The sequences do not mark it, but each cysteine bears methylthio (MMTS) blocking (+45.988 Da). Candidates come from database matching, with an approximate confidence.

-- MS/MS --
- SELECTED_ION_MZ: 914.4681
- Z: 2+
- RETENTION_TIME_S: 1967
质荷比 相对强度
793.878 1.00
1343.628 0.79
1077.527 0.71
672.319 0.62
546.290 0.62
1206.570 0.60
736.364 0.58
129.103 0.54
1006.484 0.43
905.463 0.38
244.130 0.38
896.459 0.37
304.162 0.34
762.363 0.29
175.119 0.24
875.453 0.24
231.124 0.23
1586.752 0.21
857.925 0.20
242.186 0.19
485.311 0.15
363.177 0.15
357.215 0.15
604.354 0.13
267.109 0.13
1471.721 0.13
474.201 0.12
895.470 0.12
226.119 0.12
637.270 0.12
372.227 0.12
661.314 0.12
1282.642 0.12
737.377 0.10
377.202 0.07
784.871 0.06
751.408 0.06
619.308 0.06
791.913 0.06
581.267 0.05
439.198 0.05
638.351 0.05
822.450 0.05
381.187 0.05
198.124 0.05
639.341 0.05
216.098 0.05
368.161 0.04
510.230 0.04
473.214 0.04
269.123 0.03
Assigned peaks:
  175.119 y1
  304.162 y2
  546.290 y4
  661.314 y5
  762.363 y6
  875.453 y7
  1006.484 y8
  1077.527 y9
  1206.570 y10
  1343.628 y11
  672.319 y11^2+
  1471.721 y12
  736.364 y12^2+
  1586.752 y13
  793.878 y13^2+
  857.925 y14^2+
  242.186 b2
  357.215 b3
  485.311 b4
  751.408 b6
  822.450 b7
  1282.642 b11
  784.871 y13-18^2+
  604.354 b5-18
  905.463 parent-18^2+
  244.130 int(KN[Deamidated])
  267.109 int(HE)
  372.227 int(KN[Deamidated]K)
  381.187 int(N[Deamidated]KH)
  510.230 int(N[Deamidated]KHE)
Sequences that fit:
1. LKN[Deamidated]KHEAMITDLEER (confidence 99%)
Molecular formula: C77H130N22O27S; Explained intensity: 79%; Backbone bonds with an ion: 13 of 14; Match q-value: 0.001; Taxon: Mus musculus

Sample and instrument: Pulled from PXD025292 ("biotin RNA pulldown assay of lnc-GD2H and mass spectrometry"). Taxonomy: Mus musculus. Experimental condition: strain: C2C12; material: myoblast cell protein extract; treatment: biotinylated lnc-GD2H RNA pulldown; extract: streptavidin RNA pulldown, excised gel band. Digest: trypsin. The instrument used was Q Exactive.